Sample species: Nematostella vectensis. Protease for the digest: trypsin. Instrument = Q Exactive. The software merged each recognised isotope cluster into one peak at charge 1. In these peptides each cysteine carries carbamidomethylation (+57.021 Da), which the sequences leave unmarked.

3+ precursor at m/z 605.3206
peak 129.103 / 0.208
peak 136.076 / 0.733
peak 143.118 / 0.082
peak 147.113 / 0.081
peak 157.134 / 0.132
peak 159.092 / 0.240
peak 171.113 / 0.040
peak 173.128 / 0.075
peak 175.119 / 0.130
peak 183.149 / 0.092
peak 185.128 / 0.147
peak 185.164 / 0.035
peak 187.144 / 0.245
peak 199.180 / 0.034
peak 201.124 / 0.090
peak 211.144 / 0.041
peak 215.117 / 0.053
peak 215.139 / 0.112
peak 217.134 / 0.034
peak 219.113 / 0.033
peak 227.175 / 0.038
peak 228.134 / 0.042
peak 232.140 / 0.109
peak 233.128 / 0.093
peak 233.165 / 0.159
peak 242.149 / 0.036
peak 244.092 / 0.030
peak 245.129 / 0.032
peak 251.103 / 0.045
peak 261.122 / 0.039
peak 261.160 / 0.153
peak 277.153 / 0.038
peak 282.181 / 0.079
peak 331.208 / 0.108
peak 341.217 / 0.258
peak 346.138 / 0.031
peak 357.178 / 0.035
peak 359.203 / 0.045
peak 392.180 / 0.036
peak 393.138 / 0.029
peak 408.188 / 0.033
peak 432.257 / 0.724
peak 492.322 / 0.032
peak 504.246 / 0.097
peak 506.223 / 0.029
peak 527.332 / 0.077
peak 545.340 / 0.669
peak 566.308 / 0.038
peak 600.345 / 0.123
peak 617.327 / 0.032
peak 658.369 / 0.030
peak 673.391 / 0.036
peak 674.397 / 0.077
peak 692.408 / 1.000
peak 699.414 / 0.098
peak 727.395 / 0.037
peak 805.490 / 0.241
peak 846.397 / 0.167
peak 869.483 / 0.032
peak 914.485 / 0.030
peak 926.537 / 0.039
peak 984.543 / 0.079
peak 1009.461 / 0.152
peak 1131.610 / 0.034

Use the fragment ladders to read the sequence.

Since the precursor at m/z 605.3206 has charge 3+, its neutral mass is 1812.940 Da.

The y series goes from the C-terminus, and its starting value is water plus a proton (19.018):
y1 175.119: +156.101 = R
y2 232.140: +57.021 = G
y3 331.208: +99.068 = V
y4 432.257: +101.049 = T
y5 545.340: +113.083 = L/I
y6 692.408: +147.068 = F
y7 805.490: +113.082 = L/I
The gap from the last y ion to the whole peptide (MH+) is 1008.46, which corresponds to a stretch of undetermined residues

b series, N-terminal end first, starting from the mass of a proton (1.007):
b2 185.128: +184.121 = possibly A + L/I
b3 242.149: +57.021 = G
b4 357.178: +115.029 = D
b5 504.246: +147.068 = F
b6 617.327: +113.081 = L/I
b8 846.397: +229.070 = possibly D + N
b9 1009.461: +163.064 = Y

Result: [gap 184.121]GDFL[gap 229.070]YLFLTVGR, incomplete where a mass is shown. L = Leu or Ile.

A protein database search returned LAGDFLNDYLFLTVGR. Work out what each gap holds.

LA weighs 184.121, for the gap of 184.121.
ND weighs 229.070, for the gap of 229.070.
Its calculated mass is 1812.941 Da, and the precursor gives 1812.940.

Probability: 99%
Assigned peaks: y1 175.119, y2 232.140, y3 331.208, y4 432.257, y5 545.340, y6 692.408, y7 805.490, b2 185.128, b3 242.149, b4 357.178, b5 504.246, b6 617.327, b8 846.397, b9 1009.461, y2-NH3 215.117, y5-H2O 527.332, y6-H2O 674.397, a2 157.134, internal TV-CO 173.128, internal LT-CO 187.144, internal TV 201.124, internal LT 215.139, internal LN 228.134, internal FL-CO 233.165, internal AGD 244.092, internal FL 261.160, internal YL 277.153, internal DYL 392.180, internal NDY 393.138, internal LNDY 506.223, Y immonium 136.076